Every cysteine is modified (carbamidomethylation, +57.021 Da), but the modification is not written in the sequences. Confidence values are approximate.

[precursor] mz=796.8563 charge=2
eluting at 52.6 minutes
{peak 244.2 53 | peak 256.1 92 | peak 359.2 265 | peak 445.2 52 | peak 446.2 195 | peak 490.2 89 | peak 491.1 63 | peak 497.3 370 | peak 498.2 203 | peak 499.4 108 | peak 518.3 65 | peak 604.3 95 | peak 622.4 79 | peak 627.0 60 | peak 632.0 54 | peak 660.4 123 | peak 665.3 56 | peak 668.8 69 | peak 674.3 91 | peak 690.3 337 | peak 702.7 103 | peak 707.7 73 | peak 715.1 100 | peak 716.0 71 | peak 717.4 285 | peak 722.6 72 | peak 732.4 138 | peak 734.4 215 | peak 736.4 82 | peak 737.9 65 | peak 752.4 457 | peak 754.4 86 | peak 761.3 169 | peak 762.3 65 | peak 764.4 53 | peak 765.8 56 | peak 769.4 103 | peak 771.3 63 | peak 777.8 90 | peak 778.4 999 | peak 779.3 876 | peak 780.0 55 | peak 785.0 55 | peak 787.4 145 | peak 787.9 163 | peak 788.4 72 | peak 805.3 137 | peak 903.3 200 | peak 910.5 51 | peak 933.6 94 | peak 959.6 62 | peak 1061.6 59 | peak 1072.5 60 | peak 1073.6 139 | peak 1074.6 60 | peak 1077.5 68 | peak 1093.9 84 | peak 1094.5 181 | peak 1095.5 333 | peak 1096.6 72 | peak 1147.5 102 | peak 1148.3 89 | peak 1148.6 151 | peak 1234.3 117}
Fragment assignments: 359.2 = y3, 446.2 = y4, 690.3 = y6, 805.3 = y7, 933.6 = y8, 1061.6 = y9, 1148.6 = y10, 674.3 = y12++, 445.2 = b4, 660.4 = b6, 903.3 = b8, 1147.5 = b10, 1234.3 = b11, 244.2 = y2-H2O, 787.4 = y7-H2O, 771.3 = b7-NH3, 787.9 = prec-H2O++, 1148.3 = b10 isotope
Peptide call: MNAQSQQDPFSPSR (0.99)
Molecular formula: C65H101N21O24S
Theoretical neutral mass: 1591.7049 Da
Error: -4.3 ppm
Backbone bonds with an ion: 8 of 13

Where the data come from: Source organism: Prymnesium parvum. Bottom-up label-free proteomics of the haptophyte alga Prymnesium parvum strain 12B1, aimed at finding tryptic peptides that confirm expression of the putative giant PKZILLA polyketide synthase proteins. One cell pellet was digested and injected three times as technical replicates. Sample details: strain: 12B1; material: lyophilized cell pellet; extract: tryptic peptides (urea/SDS lysate). Cleaved with trypsin. Spectra were acquired by CID fragmentation; the instrument was Orbitrap Fusion. Fragment masses are of low resolution, good to about 0.5 m/z.